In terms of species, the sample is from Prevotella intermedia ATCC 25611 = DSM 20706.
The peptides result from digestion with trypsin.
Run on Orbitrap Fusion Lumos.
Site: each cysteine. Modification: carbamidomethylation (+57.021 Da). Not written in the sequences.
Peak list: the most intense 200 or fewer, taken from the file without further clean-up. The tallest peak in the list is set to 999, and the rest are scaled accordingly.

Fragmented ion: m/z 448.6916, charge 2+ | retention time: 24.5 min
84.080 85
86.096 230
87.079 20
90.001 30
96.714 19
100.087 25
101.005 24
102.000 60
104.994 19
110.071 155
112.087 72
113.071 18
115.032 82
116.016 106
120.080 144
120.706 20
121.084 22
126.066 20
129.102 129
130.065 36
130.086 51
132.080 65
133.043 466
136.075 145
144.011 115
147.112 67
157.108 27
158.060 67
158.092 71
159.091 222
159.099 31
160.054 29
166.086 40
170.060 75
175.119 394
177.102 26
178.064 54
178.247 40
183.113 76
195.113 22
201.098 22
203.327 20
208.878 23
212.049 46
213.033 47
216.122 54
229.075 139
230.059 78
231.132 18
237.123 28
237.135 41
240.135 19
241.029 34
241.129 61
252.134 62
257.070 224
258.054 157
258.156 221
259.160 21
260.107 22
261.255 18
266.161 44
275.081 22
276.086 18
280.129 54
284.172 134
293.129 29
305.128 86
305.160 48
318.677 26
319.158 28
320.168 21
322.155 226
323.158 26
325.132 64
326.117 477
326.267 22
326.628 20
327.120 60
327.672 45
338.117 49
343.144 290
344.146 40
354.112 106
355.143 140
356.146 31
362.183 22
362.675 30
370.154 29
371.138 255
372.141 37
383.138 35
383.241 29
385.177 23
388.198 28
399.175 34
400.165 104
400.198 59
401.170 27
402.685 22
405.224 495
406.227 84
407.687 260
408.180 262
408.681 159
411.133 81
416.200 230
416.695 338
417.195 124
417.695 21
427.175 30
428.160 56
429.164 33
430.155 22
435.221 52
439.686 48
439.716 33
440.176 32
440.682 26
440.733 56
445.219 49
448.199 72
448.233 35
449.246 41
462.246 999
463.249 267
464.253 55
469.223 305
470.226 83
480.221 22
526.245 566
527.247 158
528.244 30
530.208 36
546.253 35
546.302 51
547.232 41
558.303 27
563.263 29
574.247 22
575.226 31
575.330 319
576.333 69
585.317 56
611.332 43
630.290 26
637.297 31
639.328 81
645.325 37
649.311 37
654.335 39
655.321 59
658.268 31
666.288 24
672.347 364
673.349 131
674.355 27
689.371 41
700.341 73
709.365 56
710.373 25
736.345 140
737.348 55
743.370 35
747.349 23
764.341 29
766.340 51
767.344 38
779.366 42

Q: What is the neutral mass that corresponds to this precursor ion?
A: Computed: 895.369 Da. Method: (m/z − 1.00728) × 2.

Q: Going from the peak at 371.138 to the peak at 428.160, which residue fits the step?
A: Here the gap is 57.022, a match for glycine (G) with its residue mass of 57.021.

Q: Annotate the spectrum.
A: y1 +R 175.119, y2 +M[Oxidation] 322.155, y3 +F 469.223, y4 +G 526.245, y5 +I 639.328, y5++ 320.168, y6 +N[Ammonia-loss] 736.345, b2 +CN[Ammonia-loss] 258.054, b3 +I 371.138, b4 +G 428.160, b5 +F 575.226, y1-H2O 157.108, y1-NH3 158.092, y2-CH4SO 258.156, y2-NH3 305.128, y3-CH4SO 405.224, y4-CH4SO 462.246, y5-CH4SO 575.330, y6-CH4SO 672.347, b2-NH3 241.029, b3-NH3 354.112, b4-NH3 411.133, b6-CH4SO 658.268, a1 133.043, a2 230.059, a3 343.144, a4 400.165, a5 547.232, precursor-CH4SO++ 416.695, precursor-H2O++ 439.686, precursor-NH3++ 440.176, imm(L/I) 86.096, imm(R-NH3) 112.087, imm(F) 120.080, imm(F) 13C 121.084, y2-CH4SO 13C 259.160, y2 13C 323.158, a3 13C 344.146, b3 13C 372.141, a4 13C 401.170, y3-CH4SO 13C 406.227, precursor-CH4SO++ 13C 417.195, precursor-CH4SO++ 13C2 417.695, b4 13C 429.164, precursor-NH3++ 13C 440.682, y4-CH4SO 13C 463.249, y4-CH4SO 13C2 464.253, y3 13C 470.226, y4 13C 527.247, y5-CH4SO 13C 576.333, y6-CH4SO 13C 673.349, y6-CH4SO 13C2 674.355, y6 13C 737.348

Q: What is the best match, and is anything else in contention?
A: {"CN[Ammonia-loss]IGFM[Oxidation]R": 0.90}

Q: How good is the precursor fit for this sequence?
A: Compared with the calculated m/z (448.6913), the error amounts to +0.7 ppm.